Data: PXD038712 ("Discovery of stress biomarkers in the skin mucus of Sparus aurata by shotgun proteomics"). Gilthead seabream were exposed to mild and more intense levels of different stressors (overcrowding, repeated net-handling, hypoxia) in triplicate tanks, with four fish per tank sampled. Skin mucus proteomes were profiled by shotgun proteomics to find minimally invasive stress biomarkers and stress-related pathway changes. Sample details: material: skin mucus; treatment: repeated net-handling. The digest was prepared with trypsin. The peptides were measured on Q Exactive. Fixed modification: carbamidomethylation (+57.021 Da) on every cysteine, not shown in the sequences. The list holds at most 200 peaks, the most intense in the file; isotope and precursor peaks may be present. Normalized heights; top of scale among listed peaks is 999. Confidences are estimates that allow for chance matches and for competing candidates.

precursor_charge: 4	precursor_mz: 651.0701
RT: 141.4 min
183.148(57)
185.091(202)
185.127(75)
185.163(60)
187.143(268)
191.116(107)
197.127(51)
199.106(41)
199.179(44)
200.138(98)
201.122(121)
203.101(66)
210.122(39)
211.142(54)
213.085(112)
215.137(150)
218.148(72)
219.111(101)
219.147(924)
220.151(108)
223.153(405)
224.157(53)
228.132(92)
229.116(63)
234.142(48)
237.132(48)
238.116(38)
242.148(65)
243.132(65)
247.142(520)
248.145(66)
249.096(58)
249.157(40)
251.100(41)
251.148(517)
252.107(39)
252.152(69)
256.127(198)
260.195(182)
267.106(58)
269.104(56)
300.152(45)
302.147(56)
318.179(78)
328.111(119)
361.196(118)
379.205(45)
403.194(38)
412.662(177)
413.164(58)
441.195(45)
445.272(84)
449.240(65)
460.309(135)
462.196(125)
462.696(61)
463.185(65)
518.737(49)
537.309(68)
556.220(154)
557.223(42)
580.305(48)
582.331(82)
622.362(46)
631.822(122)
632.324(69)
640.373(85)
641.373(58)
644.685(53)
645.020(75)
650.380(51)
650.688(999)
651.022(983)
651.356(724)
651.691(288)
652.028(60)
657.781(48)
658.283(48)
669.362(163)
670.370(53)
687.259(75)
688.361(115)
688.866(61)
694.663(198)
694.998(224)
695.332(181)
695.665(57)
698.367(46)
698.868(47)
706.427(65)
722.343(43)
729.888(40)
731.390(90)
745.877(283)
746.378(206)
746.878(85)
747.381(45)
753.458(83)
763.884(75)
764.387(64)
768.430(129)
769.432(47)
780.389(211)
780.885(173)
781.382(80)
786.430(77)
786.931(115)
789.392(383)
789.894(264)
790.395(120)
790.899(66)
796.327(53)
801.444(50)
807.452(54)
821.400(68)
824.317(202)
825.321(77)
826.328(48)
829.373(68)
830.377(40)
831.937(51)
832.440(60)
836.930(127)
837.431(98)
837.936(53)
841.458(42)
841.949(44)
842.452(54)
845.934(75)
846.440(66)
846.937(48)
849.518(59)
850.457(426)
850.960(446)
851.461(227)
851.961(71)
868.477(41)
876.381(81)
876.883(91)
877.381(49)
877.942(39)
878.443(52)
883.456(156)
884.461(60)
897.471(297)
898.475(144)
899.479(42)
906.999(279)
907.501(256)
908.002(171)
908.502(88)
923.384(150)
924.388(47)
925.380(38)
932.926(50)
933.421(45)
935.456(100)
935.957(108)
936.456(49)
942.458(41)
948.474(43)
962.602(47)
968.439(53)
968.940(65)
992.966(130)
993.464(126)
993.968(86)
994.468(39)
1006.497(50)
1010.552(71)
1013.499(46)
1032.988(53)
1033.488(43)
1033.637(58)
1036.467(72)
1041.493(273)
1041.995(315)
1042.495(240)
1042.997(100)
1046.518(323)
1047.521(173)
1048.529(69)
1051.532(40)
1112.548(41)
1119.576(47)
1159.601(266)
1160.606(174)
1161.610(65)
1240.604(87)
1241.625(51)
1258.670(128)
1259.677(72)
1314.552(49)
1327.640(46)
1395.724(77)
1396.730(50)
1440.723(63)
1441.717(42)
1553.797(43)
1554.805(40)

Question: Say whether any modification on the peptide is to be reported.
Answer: Modifications to report: none.

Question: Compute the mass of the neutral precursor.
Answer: Applying (m/z − 1.00728) × 4 yields 2600.251 Da.

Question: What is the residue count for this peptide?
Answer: 23 amino acid residues.

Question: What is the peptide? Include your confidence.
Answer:
1. VFATTPDDLDMHVIYDVSHNIAK	high

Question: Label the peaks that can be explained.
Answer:
| m/z | ion |
|---|---|
| 200.138 | y2-H2O |
| 201.122 | y2-NH3 |
| 218.148 | y2 |
| 219.147 | a2 |
| 220.151 | a2 13C |
| 247.142 | b2 |
| 248.145 | b2 13C |
| 300.152 | int(TTP) |
| 318.179 | b3 |
| 328.111 | int(PDD) |
| 441.195 | int(PDDL) |
| 445.272 | y4 |
| 556.220 | int(PDDLD) |
| 557.223 | int(PDDLD) 13C |
| 580.305 | y10^2+ |
| 582.331 | y5 |
| 669.362 | y6 |
| 670.370 | y6 13C |
| 687.259 | int(PDDLDM) |
| 694.663 | y18^3+ |
| 694.998 | y18^3+ 13C |
| 695.332 | y18^3+ 13C2 |
| 695.665 | y18^3+ 13C3 |
| 698.367 | y12^2+ |
| 698.868 | y12^2+ 13C |
| 763.884 | y13^2+ |
| 764.387 | y13^2+ 13C |
| 768.430 | y7 |
| 769.432 | y7 13C |
| 821.400 | y14^2+ |
| 829.373 | b8-H2O |
| 830.377 | b8-H2O 13C |
| 877.942 | y15^2+ |
| 878.443 | y15^2+ 13C |
| 883.456 | y8 |
| 884.461 | y8 13C |
| 935.456 | y16^2+ |
| 935.957 | y16^2+ 13C |
| 936.456 | y16^2+ 13C2 |
| 942.458 | b9-H2O |
| 992.966 | y17^2+ |
| 993.464 | y17^2+ 13C |
| 993.968 | y17^2+ 13C2 |
| 994.468 | y17^2+ 13C3 |
| 1032.988 | y18-NH3^2+ |
| 1033.488 | y18-NH3^2+ 13C |
| 1041.493 | y18^2+ |
| 1041.995 | y18^2+ 13C |
| 1042.495 | y18^2+ 13C2 |
| 1042.997 | y18^2+ 13C3 |
| 1046.518 | y9 |
| 1047.521 | y9 13C |
| 1048.529 | y9 13C2 |
| 1159.601 | y10 |
| 1160.606 | y10 13C |
| 1161.610 | y10 13C2 |
| 1258.670 | y11 |
| 1259.677 | y11 13C |
| 1395.724 | y12 |
| 1396.730 | y12 13C |